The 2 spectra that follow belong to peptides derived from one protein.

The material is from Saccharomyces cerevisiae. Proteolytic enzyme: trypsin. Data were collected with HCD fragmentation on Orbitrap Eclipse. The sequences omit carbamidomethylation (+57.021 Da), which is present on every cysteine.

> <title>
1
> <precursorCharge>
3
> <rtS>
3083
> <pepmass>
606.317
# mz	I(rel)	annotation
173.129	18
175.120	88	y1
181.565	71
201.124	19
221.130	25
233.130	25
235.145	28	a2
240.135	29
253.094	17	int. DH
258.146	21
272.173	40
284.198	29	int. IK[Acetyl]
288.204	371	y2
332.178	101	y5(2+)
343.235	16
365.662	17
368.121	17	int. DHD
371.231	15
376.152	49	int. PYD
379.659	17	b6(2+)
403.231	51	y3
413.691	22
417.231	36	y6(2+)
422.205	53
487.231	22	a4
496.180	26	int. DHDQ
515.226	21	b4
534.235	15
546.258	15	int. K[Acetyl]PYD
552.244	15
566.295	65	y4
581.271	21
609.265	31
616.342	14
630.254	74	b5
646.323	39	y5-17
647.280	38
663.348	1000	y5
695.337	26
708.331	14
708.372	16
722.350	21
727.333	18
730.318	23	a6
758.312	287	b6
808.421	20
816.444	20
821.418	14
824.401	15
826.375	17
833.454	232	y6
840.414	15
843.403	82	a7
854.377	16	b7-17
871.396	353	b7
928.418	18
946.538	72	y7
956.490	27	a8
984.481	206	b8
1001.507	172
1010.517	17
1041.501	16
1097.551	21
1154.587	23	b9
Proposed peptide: YVDHDQIIK[Acetyl]PYDLR
Reliability: 99%

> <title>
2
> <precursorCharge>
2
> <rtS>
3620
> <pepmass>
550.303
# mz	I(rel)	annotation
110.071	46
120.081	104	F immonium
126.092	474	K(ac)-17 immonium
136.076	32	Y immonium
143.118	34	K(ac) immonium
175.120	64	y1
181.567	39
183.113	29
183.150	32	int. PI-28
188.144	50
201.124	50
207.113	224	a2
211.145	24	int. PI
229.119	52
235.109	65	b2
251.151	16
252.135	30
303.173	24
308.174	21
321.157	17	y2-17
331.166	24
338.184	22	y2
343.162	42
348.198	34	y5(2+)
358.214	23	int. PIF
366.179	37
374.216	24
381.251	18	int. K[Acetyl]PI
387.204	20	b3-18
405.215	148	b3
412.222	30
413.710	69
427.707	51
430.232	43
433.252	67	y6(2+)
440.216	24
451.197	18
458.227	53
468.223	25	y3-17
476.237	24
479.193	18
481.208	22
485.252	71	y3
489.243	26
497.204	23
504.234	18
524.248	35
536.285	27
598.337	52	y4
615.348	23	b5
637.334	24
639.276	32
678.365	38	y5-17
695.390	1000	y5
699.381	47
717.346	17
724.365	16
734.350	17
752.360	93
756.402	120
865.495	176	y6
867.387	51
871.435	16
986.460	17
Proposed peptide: SFK[Acetyl]PIFYR
Reliability: 99%

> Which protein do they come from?
Intermembrane lipid transfer protein VPS13 (VPS13, Q07878).